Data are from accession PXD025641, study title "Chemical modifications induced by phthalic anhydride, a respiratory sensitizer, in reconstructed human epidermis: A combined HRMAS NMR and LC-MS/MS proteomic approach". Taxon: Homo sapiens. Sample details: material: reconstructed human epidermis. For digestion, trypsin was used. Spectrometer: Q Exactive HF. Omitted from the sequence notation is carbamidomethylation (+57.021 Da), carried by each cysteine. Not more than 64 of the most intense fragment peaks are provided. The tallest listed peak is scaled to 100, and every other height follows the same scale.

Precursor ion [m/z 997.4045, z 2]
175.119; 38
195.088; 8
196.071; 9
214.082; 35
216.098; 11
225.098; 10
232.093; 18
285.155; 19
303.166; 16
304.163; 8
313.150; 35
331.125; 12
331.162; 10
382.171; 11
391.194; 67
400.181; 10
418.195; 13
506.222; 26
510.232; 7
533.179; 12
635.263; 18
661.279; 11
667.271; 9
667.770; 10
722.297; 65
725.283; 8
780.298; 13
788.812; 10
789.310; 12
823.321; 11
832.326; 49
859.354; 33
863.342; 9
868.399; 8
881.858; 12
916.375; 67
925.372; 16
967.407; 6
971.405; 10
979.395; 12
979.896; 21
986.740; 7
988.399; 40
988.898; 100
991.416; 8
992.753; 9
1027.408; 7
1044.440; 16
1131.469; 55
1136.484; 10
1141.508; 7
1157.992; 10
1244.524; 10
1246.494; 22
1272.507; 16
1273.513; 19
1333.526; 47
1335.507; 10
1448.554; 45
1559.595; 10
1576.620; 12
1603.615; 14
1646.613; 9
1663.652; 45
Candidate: GSSVSQDSDSQGHSEDSER - secure
Modified residues: none
Mass error: +2.6 ppm
From protein: Filaggrin (FLG, P20930)
Termini: one end was not made by the enzyme
Stretches of unproven order: G1-S2
Identified fragments: 175.119 -> y1 | 195.088 -> GH internal | 214.082 -> b3-H2O | 216.098 -> SQ internal | 225.098 -> HS internal | 232.093 -> b3 | 303.166 -> a4 | 304.163 -> y2 | 313.150 -> b4-H2O | 331.125 -> SQD internal | 331.162 -> b4 | 391.194 -> y3 | 400.181 -> b5-H2O | 418.195 -> b5 | 506.222 -> y4 | 635.263 -> y5 | 661.279 -> b7 | 667.271 -> y12++ | 667.770 -> y12++ iso1 | 722.297 -> y6 | 780.298 -> y14-NH3++ | 788.812 -> y14++ | 789.310 -> y14++ iso1 | 823.321 -> y15-H2O++ | 832.326 -> y15++ | 859.354 -> y7 | 863.342 -> b9 | 881.858 -> y16++ | 916.375 -> y8 | 925.372 -> y17++ | 988.399 -> prec-H2O++ | 988.898 -> prec-NH3++ | 1027.408 -> y9-NH3 | 1044.440 -> y9 | 1131.469 -> y10 | 1244.524 -> a13 | 1246.494 -> y11 | 1272.507 -> b13 | 1273.513 -> b13 iso1 | 1333.526 -> y12 | 1448.554 -> y13 | 1559.595 -> y14-NH3 | 1576.620 -> y14 | 1603.615 -> b16 | 1646.613 -> y15-NH3 | 1663.652 -> y15